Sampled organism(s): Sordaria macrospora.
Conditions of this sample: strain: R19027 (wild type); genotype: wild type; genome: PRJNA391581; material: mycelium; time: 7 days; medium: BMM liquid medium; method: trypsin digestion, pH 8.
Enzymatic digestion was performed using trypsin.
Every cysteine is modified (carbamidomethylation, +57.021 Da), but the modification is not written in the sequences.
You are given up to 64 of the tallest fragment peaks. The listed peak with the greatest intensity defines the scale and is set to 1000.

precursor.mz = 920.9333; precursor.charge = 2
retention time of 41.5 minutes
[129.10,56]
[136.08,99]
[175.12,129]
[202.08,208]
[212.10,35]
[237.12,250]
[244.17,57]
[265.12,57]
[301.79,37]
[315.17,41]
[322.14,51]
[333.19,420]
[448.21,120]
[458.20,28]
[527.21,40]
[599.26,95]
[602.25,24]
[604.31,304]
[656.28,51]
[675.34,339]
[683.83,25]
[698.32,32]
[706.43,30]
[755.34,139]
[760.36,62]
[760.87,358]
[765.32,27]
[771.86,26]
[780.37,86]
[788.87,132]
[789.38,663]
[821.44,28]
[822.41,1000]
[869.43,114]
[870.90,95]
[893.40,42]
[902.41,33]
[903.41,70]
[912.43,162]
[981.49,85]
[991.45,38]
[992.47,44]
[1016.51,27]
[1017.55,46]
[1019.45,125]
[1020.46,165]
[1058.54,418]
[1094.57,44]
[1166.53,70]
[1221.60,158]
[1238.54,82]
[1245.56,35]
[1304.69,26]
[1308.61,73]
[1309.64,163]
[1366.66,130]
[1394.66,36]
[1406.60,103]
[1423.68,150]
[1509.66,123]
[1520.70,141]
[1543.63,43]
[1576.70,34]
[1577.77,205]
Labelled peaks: {"175.12": "y1 +R", "333.19": "y3 +AS", "448.21": "y4 +D", "604.31": "y6 +GV", "675.34": "y7 +A", "822.41": "y8 +F", "1058.54": "y10 +HV", "1221.60": "y11 +Y", "760.36": "y15^2", "788.87": "y16^2 +G", "265.12": "b2 +TY", "322.14": "b3 +G", "1019.45": "b10", "1166.53": "b11 +F", "780.37": "y16-NH3^2", "458.20": "b5-H2O", "602.25": "b7-H2O", "765.32": "b8-H2O", "237.12": "a2", "912.43": "prec-NH3^2", "202.08": "internal GGS", "212.10": "internal GPG", "599.26": "internal PGGSYH", "136.08": "imm. Y"}
Ranking:
1) TYGPGGSYHVFAGVDASR	99%
Modifications: none
Chemical formula: C82H117N23O26
Monoisotopic mass: 1839.8540 Da
Precursor error: -1.1 ppm
Explained intensity: 54%
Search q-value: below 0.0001
Protein: Cytochrome b5 heme-binding domain-containing protein (SMACR_08173, A0A8S8ZMA2)
Protein's organism: Sordaria macrospora